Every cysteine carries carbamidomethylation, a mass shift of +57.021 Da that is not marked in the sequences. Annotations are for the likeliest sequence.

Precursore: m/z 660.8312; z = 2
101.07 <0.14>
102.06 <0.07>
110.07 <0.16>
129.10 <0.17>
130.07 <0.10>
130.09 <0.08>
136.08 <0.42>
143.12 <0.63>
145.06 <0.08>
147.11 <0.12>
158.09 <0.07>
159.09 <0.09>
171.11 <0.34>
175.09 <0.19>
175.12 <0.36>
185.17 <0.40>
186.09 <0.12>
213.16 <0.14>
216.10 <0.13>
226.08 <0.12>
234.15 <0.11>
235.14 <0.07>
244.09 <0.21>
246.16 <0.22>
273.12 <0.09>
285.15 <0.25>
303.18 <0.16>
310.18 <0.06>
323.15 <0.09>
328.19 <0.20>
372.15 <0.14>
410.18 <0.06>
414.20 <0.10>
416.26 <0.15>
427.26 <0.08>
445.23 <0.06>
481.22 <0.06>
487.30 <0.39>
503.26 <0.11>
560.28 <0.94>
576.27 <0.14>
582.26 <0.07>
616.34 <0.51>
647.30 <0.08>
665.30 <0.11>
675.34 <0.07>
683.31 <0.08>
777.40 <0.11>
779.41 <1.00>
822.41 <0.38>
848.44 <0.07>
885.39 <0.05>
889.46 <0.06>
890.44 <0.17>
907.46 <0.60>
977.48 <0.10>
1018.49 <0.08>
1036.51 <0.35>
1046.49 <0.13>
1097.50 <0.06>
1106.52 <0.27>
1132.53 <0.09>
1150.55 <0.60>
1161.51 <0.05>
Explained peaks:
- 175.12: y1 +R
- 303.18: y2 +Q
- 416.26: y3 +L
- 487.30: y4 +A
- 616.34: y5 +E
- 779.41: y6 +Y
- 907.46: y7 +Q
- 1036.51: y8 +E
- 1150.55: y9 +N
- 171.11: b2 +AV
- 285.15: b3 +N
- 414.20: b4 +E
- 1018.49: b9
- 158.09: y1-NH3
- 889.46: y7-H2O
- 890.44: y7-NH3
- 445.23: y7-H2O^2+
- 143.12: a2
- 216.10: int NE-CO
- 226.08: int NE-H2O
- 244.09: int NE
- 372.15: int NEQ
- 101.07: immonium Q
- 102.06: immonium E
- 136.08: immonium Y
Ranking:
1. AVNEQYEALQR [secure]
PTMs: none
Molecular formula: C56H89N17O20
Monoisotopic mass: 1319.6470 Da
Share of listed intensity explained: 56%
Cleavages seen: 9 of 10
Source protein: Antigenic protein, putative (Tb04.29M18.750, Q583I6)
Measured neutral mass: 1319.648 Da
Order not shown by the fragments: A1-V2

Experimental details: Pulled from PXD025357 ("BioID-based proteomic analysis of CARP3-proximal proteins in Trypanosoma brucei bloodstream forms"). Organism(s): Trypanosoma brucei. Recorded for this sample: material: cells; time: bloodstream form. Digested with trypsin. Instrument = Q Exactive. Fragment peaks have been charge-reduced to 1+ wherever their charge could be determined.